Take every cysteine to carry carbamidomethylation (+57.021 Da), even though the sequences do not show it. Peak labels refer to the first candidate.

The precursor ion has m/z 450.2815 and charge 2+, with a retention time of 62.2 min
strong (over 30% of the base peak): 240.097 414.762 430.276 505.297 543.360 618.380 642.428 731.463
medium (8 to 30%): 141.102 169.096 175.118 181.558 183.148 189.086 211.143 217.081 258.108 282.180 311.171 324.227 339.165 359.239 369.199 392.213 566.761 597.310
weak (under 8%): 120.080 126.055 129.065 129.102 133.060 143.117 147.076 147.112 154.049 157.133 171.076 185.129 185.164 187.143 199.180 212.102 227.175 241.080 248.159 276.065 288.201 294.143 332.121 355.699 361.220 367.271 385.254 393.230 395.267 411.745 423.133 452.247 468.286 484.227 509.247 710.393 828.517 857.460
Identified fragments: {"y1 +K": 147.11, "y2 +T": 248.16, "y4 +GS": 392.21, "y5 +I": 505.30, "y6 +L": 618.38, "y7 +L": 731.46, "y8 +P": 828.52, "y8++": 414.76, "b2 +AP": 169.10, "b3 +L": 282.18, "b4 +L": 395.27, "y1-H2O": 129.10, "a2": 141.10, "a4": 367.27, "internal PLL": 324.23}
Proposed sequence: APLLIGSTK
Assignment confidence: confident
Other possibilities: none in contention
Modified residues: none | Calculated monoisotopic mass: 898.5488 Da | Precursor mass error: -0.4 ppm | Intensity explained: 39% | Observed mass: 898.548 Da | Peptide ends: one end was not made by the enzyme | Order not fixed by the main ion series: G6-S7

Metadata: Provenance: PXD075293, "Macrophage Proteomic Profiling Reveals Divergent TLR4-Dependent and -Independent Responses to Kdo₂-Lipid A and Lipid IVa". The material is from Mus musculus. The sample: strain: immortalized bone-marrow-derived macrophages (iBMDM); material: cells; genotype: AOAH knockout; treatment: Pam3CSK4 priming then transfected Kdo2-lipid A (double stimulation); time: 6 h priming then 24 h transfection. The protease used was trypsin. The instrument was LTQ Orbitrap Elite, and the fragmentation method was HCD.